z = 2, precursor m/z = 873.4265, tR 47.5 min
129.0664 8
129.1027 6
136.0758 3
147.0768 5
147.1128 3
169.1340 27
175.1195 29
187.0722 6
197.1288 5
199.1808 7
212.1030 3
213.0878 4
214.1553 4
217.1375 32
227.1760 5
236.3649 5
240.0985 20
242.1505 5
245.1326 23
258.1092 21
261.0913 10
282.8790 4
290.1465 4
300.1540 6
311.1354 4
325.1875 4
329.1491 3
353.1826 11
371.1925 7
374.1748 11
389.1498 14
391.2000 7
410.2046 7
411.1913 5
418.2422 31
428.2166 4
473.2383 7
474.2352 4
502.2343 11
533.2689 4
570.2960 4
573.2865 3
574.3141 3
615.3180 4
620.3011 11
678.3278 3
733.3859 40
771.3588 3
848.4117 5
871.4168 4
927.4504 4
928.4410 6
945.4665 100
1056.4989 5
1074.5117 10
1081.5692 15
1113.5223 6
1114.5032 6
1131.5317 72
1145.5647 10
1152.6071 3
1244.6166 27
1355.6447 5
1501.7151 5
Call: LMEQLGEPDLSDKDR (firm, 99%)
PTMs: none | Precursor error: +4.7 ppm | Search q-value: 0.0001 | Measured neutral mass: 1744.838 Da | Order not shown by the fragments: L1-M2
Fragment assignments:
* 175.1195 = y1
* 187.0722 = int(GE)
* 213.0878 = int(PD)
* 214.1553 = int(QL-CO)
* 217.1375 = a2
* 240.0985 = int(EQ-H2O)
* 242.1505 = int(QL)
* 245.1326 = b2
* 258.1092 = int(EQ)
* 261.0913 = int(ME)
* 290.1465 = y2
* 300.1540 = int(LGE)
* 353.1826 = int(EQL-H2O)
* 371.1925 = int(EQL)
* 374.1748 = b3
* 389.1498 = int(MEQ)
* 418.2422 = y3
* 428.2166 = int(EQLG)
* 473.2383 = y8++
* 502.2343 = b4
* 533.2689 = y4
* 615.3180 = b5
* 620.3011 = y5
* 678.3278 = y12-NH3++
* 733.3859 = y6
* 848.4117 = y7
* 927.4504 = y8-H2O
* 928.4410 = y8-NH3
* 945.4665 = y8
* 1056.4989 = y9-H2O
* 1074.5117 = y9
* 1113.5223 = y10-H2O
* 1114.5032 = y10-NH3
* 1131.5317 = y10
* 1244.6166 = y11
* 1355.6447 = y12-NH3
* 1501.7151 = y13

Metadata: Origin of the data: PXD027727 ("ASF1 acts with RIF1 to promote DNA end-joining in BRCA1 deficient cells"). The sample under study is from Homo sapiens. Conditions of this sample: strain: HEK293T; material: cells; genotype: SFB tag knock-in at endogenous RIF1 N-terminus; treatment: bait: SFB-RIF1; extract: soluble fraction, tandem affinity purification. Cleavage enzyme: trypsin. Note that the data were acquired on Q Exactive HF with HCD fragmentation.